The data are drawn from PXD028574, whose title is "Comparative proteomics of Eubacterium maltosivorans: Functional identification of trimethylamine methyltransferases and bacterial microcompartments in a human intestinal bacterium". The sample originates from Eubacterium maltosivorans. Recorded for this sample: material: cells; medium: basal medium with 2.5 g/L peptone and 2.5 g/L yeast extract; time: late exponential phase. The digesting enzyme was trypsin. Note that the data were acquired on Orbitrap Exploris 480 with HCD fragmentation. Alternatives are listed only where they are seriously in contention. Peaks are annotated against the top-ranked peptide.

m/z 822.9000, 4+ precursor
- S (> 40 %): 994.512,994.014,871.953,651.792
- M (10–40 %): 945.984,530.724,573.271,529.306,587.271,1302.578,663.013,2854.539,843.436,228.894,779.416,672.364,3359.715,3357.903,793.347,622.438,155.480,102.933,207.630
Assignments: {"207.630": "y4-H2O++", "529.306": "y5", "530.724": "b9++", "587.271": "b10++", "651.792": "b11++", "663.013": "y20+++", "779.416": "y15++", "793.347": "b14-H2O++", "843.436": "y17++", "871.953": "y18++", "994.014": "y20++", "994.512": "y20++ iso1", "1302.578": "b11"}
Likeliest peptide: NETHNHPTEIEPFGGAATC(pam)LGGAIRDPLSGR
Probability: 35%
Also possible: something unlisted (65%)